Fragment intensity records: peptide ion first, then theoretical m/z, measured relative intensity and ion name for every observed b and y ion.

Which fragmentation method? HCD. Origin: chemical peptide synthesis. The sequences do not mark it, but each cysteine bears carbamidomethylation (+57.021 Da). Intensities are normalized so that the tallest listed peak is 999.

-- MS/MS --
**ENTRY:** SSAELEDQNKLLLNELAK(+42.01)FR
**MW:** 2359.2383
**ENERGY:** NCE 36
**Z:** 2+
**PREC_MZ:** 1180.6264
m/e	INTENSITY	Ion
175.071	60	b(2)
175.119	190	y(1)
246.108	150	b(3)
322.187	130	y(2)
375.151	370	b(4)
488.235	90	b(5)
492.293	160	y(3)
563.330	210	y(4)
617.278	70	b(6)
676.414	290	y(5)
732.305	30	b(7)
805.457	180	y(6)
919.500	480	y(7)
1032.584	629	y(8)
1145.668	999	y(9)
1215.585	70	b(11)
1258.752	629	y(10)
1386.847	220	y(11)
1500.890	220	y(12)
1628.948	100	y(13)
1743.975	110	y(14)
1873.018	30	y(15)

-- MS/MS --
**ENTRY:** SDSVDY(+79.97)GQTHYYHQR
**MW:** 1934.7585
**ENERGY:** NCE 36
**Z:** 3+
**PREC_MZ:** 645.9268
m/e	INTENSITY	Ion
175.119	879	y(1)
203.066	829	b(2)
290.098	440	b(3)
303.178	160	y(2)
440.236	430	y(3)
595.279	400	y(9)++
603.300	619	y(4)
716.793	569	y(10)++
766.363	949	y(5)
774.307	999	y(11)++
823.841	150	y(12)++
903.422	579	y(6)
1004.470	220	y(7)

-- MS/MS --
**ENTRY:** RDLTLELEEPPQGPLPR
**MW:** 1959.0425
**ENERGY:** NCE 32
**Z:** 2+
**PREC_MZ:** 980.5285
m/e	INTENSITY	Ion
175.119	80	y(1)
272.135	150	b(2)
272.172	60	y(2)
482.309	30	y(4)
486.267	30	b(4)
539.330	50	y(5)
599.351	30	b(5)
711.367	60	b(12)++
728.394	180	b(6)
739.878	20	b(13)++
764.441	20	y(7)
788.404	20	b(14)++
841.478	40	b(7)
861.494	999	y(8)
970.520	230	b(8)
990.537	200	y(9)
1099.563	689	b(9)
1119.579	70	y(10)
1196.616	30	b(10)
1232.663	200	y(11)
1361.706	60	y(12)
1421.727	70	b(12)
1474.790	40	y(13)
1478.749	60	b(13)
1575.838	40	y(14)
1688.922	160	y(15)
1785.938	10	b(16)
1803.949	60	y(16)

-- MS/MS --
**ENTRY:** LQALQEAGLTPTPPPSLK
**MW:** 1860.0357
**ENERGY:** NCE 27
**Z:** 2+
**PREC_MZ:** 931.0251
m/e	INTENSITY	Ion
147.113	20	y(1)
242.150	340	b(2)
260.197	20	y(2)
313.187	579	b(3)
347.229	20	y(3)
426.271	150	b(4)
444.282	70	y(4)
541.334	120	y(5)
554.330	80	b(5)
638.387	999	y(6)
683.372	170	b(6)
718.393	20	y(14)++
739.435	30	y(7)
754.409	110	b(7)
810.454	10	y(16)++
811.431	80	b(8)
836.488	559	y(8)
874.483	10	y(17)++
924.515	110	b(9)
937.535	500	y(9)
1025.563	120	b(10)
1050.619	110	y(10)
1107.641	500	y(11)
1178.678	390	y(12)
1223.663	60	b(12)
1307.721	310	y(13)
1417.769	30	b(14)
1435.779	240	y(14)
1548.863	80	y(15)
1619.900	110	y(16)

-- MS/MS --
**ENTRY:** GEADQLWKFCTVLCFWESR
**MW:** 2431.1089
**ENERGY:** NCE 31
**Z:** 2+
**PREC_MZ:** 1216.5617
m/e	INTENSITY	Ion
175.119	125	y(1)
187.071	175	b(2)
258.108	175	b(3)
262.151	275	y(2)
373.135	175	b(4)
391.194	125	y(3)
501.194	175	b(5)
577.273	175	y(4)
614.278	375	b(6)
724.341	175	y(5)
800.357	175	b(7)
816.887	125	y(12)++
884.372	350	y(6)
909.926	125	y(13)++
997.456	325	y(7)
1021.469	125	b(16)++
1030.498	100	y(15)++
1075.521	175	b(9)
1096.524	175	y(8)
1123.530	100	y(17)++
1197.572	225	y(9)
1357.603	599	y(10)
1504.671	999	y(11)
1632.766	549	y(12)
1818.845	400	y(13)

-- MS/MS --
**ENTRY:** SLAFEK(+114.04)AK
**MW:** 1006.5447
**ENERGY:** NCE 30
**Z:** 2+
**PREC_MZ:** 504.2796
m/e	INTENSITY	Ion
147.113	70	y(1)
201.123	490	b(2)
218.150	30	y(2)
272.160	160	b(3)
368.703	40	y(5)++
404.222	60	y(6)++
460.288	120	y(3)
460.764	20	y(7)++
589.330	240	y(4)
736.399	430	y(5)
807.436	999	y(6)

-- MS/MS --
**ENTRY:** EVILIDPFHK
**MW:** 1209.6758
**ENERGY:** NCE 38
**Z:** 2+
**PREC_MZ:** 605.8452
m/e	INTENSITY	Ion
147.113	40	y(1)
229.118	529	b(2)
284.172	460	y(2)
342.202	210	b(3)
431.240	90	y(3)
435.248	10	y(7)++
455.286	50	b(4)
528.293	999	y(4)
643.320	200	y(5)
756.404	230	y(6)
869.488	240	y(7)
982.572	110	y(8)

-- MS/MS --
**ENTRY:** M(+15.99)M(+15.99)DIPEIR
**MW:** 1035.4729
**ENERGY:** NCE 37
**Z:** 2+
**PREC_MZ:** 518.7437
m/e	INTENSITY	Ion
175.119	300	y(1)
257.653	90	y(4)++
288.203	579	y(2)
295.078	140	b(2)
410.105	140	b(3)
417.246	60	y(3)
445.226	20	y(7)++
514.298	999	y(4)
523.189	20	b(4)
627.382	440	y(5)
742.409	290	y(6)
889.445	20	y(7)

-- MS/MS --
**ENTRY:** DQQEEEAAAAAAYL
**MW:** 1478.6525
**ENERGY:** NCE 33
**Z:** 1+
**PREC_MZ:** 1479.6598
m/e	INTENSITY	Ion
244.093	360	b(2)
295.165	70	y(2)
372.151	480	b(3)
501.194	559	b(4)
630.237	380	b(5)
759.279	360	b(6)
830.316	659	b(7)
901.353	999	b(8)
972.391	829	b(9)
1043.428	589	b(10)
1114.465	270	b(11)

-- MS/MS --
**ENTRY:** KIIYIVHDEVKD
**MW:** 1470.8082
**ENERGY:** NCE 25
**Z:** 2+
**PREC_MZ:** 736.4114
m/e	INTENSITY	Ion
242.186	400	b(2)
262.140	999	y(2)
355.270	525	b(3)
361.208	350	y(3)
490.251	200	y(4)
518.334	225	b(4)
556.311	325	b(9)++
605.278	200	y(5)
605.845	400	b(10)++
615.822	375	y(10)++
631.418	474	b(5)
672.364	525	y(11)++
730.486	200	b(6)
742.337	525	y(6)
841.405	600	y(7)
954.489	474	y(8)
1111.615	300	b(9)
1117.552	650	y(9)
1210.683	550	b(10)
1230.636	725	y(10)
1343.721	200	y(11)

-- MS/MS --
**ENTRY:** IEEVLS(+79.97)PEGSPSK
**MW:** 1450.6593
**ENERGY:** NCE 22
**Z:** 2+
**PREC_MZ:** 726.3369
m/e	INTENSITY	Ion
147.113	50	y(1)
243.134	709	b(2)
331.198	380	y(3)
372.177	579	b(3)
418.230	60	y(4)
471.245	460	b(4)
475.251	140	y(5)
584.329	290	b(5)
604.294	50	y(6)
605.274	290	y(11)++
669.795	999	y(12)++
701.346	519	y(7)
868.345	739	y(8)
981.429	639	y(9)
1080.497	360	y(10)
1209.540	360	y(11)
1338.583	60	y(12)